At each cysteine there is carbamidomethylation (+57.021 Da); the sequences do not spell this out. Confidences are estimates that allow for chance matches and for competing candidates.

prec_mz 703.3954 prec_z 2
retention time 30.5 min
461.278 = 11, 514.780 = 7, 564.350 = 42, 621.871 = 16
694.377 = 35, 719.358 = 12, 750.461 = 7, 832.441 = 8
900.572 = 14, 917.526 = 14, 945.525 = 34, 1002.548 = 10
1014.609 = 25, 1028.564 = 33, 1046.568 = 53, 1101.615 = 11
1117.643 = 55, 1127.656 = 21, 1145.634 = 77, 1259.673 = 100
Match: YDLNGRLLTVNK
Confidence: very strong
Lower-ranked matches: nothing close
Chemical formula: C62H104N18O19 | Theoretical neutral mass: 1404.7725 Da | Bonds covered: 10 of 11 | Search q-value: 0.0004 | Neutral mass: 1404.776 Da
Peak labels:
461.278 = 11 [y4], 514.780 = 7 [b9-H2O++], 564.350 = 42 [y10++], 621.871 = 16 [y11++]
694.377 = 35 [p-H2O++], 719.358 = 12 [b6], 750.461 = 7 [?], 832.441 = 8 [b7]
900.572 = 14 [y8], 917.526 = 14 [a8], 945.525 = 34 [b8], 1002.548 = 10 [?]
1014.609 = 25 [y9], 1028.564 = 33 [b9-H2O], 1046.568 = 53 [b9], 1101.615 = 11 [?]
1117.643 = 55 [a10], 1127.656 = 21 [?], 1145.634 = 77 [b10], 1259.673 = 100 [b11]

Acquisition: This sample is of Arabidopsis thaliana origin. The sample: strain: Col-0; time: 2.5 weeks growth; medium: soil, 16 hour photoperiod. Proteolysis was carried out with trypsin. Acquisition was done on Q Exactive.